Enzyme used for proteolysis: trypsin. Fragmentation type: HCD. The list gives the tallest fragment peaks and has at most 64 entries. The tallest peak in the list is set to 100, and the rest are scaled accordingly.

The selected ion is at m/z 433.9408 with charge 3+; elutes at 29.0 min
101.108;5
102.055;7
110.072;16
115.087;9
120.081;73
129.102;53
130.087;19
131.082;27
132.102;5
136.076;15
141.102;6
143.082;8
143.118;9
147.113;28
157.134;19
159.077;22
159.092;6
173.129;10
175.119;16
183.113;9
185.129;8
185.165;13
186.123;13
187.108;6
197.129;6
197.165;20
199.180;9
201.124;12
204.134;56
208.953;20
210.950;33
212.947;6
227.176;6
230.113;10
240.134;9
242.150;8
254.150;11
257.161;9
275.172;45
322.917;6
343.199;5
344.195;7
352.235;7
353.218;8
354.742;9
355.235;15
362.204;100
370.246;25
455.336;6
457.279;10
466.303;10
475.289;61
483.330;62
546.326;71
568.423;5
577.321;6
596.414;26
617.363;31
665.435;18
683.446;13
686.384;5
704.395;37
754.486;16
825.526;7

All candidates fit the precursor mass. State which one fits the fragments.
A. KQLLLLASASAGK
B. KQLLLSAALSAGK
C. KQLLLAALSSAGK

B = KQLLLSAALSAGK.

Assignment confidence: 0.99
Annotated peaks: y(1) (147.113), y(2) (204.134), y(3) (275.172), y(4) (362.204), y(5) (475.289), y(6) (546.326), y(7) (617.363), y(8) (704.395), b(2) (257.161), b(3) (370.246), b(4) (483.330), b(5) (596.414), b(6) (683.446), b(7) (754.486), b(8) (825.526), y(1)-H2O (129.102), y(1)-NH3 (130.087), y(2)-H2O (186.123), y(2)-NH3 (187.108), y(4)-H2O (344.195), y(5)-H2O (457.279), y(8)-H2O (686.384), b(2)-NH3 (240.134), b(2)-H2O++ (120.081), b(3)-H2O (352.235), b(3)-NH3 (353.218), b(4)-NH3 (466.303), b(6)-H2O (665.435), a(1) (101.108), a(4) (455.336), a(5) (568.423), AA-CO internal (115.087), SA-CO internal (131.082), AA internal (143.082), AL-CO internal (157.134), SA internal (159.077), LS-CO internal (173.129), LS-H2O internal (183.113), AL internal (185.129), LL-CO internal (199.180), LS internal (201.124), LL internal (227.176), SAA internal (230.113), QL internal (242.150), LSAA internal (343.199), QLL internal (355.235)